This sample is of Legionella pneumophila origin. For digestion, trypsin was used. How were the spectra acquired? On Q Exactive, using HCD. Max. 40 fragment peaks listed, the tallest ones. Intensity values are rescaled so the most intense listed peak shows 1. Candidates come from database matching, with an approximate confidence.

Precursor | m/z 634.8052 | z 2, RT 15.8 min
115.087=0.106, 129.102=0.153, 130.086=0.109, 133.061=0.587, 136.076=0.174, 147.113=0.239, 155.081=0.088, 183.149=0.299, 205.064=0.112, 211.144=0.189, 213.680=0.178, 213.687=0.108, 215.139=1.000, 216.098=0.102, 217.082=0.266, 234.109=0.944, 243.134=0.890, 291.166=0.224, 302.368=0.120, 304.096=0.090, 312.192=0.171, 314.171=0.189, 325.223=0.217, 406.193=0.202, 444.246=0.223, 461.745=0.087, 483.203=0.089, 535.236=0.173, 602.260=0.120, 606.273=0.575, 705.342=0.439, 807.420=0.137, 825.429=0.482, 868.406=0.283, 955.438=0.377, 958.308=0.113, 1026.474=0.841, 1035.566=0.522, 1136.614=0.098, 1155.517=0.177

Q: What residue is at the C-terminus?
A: K (lysine).

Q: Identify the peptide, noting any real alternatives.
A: LEASYVAEDGSK (confident, 99%)

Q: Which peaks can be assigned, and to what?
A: a2 = 215.139, b2 = 243.134, y10 = 1026.474, y6 = 606.273, y7 = 705.342, y9 = 955.438, y8 = 868.406, y1 = 147.113, y3 = 291.166, y4 = 406.193, b3 = 314.171, y11 = 1155.517, imm(Y) = 136.076, y5 = 535.236, y1-H2O = 129.102, y1-NH3 = 130.086